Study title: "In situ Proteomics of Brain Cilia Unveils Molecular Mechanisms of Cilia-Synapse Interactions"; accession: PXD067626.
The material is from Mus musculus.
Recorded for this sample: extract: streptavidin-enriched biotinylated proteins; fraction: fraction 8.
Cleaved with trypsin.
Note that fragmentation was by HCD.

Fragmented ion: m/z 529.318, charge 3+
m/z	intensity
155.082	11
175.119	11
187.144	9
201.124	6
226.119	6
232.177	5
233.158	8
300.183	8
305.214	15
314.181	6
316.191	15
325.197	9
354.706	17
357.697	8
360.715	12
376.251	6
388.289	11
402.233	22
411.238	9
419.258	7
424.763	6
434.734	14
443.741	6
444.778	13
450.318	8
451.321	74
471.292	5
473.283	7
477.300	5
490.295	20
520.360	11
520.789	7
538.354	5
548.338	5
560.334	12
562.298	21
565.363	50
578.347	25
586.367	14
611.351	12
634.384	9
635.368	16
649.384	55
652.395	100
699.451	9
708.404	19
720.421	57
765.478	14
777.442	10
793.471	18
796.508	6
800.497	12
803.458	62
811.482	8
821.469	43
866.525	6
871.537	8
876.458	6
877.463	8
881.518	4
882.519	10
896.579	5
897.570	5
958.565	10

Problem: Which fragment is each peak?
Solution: 201.124 = internal-LS | 305.214 = whole tag | 376.251 = b1 | 424.763 = y5-H2O++ | 451.321 = y1 | 477.300 = b2 | 548.338 = y2-NH3 | 560.334 = b3-H2O | 565.363 = y2 | 578.347 = b3 | 634.384 = y3-H2O | 635.368 = y3-NH3 | 649.384 = b4 | 652.395 = y3 | 720.421 = b5 | 765.478 = y4 | 793.471 = prec++ | 803.458 = b6-H2O | 821.469 = b6 | 866.525 = y5

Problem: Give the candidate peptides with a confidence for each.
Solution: (+304.21)-ATTAATLSNK(+304.21)
Estimated confidence: 0.99

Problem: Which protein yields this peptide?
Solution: Protein MON2 homolog (Mon2, Q80TL7), residues 621 to 630.

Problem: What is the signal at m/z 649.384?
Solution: The peak at m/z 649.384 is b4: the first 4 residues (ATTA), charge 1+.

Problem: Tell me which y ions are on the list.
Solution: y1, y2, y3, y4 and y5.